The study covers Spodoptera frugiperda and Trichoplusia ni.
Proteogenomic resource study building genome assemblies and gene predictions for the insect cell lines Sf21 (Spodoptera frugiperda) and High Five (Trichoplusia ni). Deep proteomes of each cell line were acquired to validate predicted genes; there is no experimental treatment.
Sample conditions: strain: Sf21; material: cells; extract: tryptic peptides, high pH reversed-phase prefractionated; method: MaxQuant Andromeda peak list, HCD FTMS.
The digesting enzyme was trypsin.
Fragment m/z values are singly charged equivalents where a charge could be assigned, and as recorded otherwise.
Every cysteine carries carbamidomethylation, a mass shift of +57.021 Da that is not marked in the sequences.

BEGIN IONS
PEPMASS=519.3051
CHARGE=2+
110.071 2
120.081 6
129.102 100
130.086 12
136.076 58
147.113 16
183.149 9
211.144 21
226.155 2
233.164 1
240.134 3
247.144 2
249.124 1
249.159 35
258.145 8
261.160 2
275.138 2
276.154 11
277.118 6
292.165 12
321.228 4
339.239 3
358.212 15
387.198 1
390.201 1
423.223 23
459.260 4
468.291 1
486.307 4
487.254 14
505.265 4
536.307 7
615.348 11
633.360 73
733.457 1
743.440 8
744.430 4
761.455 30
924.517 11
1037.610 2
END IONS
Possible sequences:
1) LYKPLFEK (prob. 99%)
Modified residues: none | Formula: C52H80N10O12 | Precursor mass error: -0.1 ppm | Explained intensity: 94% | Order taken from the database: none
Fragment annotation: {"120.081": "imm F", "129.102": "y1-H2O", "130.086": "y1-NH3", "136.076": "imm Y", "147.113": "y1", "183.149": "internal PL-CO", "211.144": "internal PL", "226.155": "internal KP", "233.164": "internal LF-CO", "249.124": "internal FE-CO", "249.159": "a2", "258.145": "y2-H2O", "261.160": "internal LF", "276.154": "y2", "277.118": "internal FE", "292.165": "internal YK", "339.239": "internal KPL", "358.212": "internal PLF", "390.201": "internal LFE", "423.223": "y3", "486.307": "internal KPLF", "487.254": "internal PLFE", "536.307": "y4", "615.348": "y5-H2O", "633.360": "y5", "743.440": "y6-H2O", "761.455": "y6", "924.517": "y7"}